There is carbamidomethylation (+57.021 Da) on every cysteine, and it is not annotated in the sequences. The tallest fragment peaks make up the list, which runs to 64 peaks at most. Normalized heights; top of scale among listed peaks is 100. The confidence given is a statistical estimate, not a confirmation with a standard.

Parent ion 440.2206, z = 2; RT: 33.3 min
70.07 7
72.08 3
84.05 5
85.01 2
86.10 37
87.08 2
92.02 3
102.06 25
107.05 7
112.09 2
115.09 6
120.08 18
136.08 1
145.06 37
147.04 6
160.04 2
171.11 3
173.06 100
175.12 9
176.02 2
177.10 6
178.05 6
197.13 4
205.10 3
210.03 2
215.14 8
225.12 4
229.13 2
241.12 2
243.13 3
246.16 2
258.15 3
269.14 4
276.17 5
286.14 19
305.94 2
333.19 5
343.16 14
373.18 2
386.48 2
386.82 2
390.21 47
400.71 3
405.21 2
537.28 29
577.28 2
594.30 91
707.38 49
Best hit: [+43.0058]-ELGFGSAR (90%)
PTMs: carbamylation on the N-terminus | Chemical formula: C37H58N12O13 | Error: +2.3 ppm | Intensity explained: 86% | Cleavages seen: 7 of 7 | From protein: Lysyl oxidase homolog 3 (LOXL3, P58215) | Position in protein: 347-354 | Species: Homo sapiens | Observed mass: 878.427 Da | Order not shown by the fragments: none
Fragment ions:
175.12 y1
246.16 y2
333.19 y3
390.21 y4
537.28 y5
269.14 y5²⁺
594.30 y6
707.38 y7
173.06 b1
286.14 b2
343.16 b3
229.13 y2-NH3
373.18 y4-NH3
577.28 y6-NH3
145.06 a1
258.15 a2
171.11 internal LG
177.10 internal GF-CO
205.10 internal GF
84.05 imm(E-H2O)
86.10 imm(L/I)
102.06 imm(E)
112.09 imm(R-NH3)
120.08 imm(F)

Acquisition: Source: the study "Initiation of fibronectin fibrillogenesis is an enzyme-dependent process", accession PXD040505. The specimen is from Homo sapiens. Digest: trypsin. The spectra were recorded with HCD fragmentation.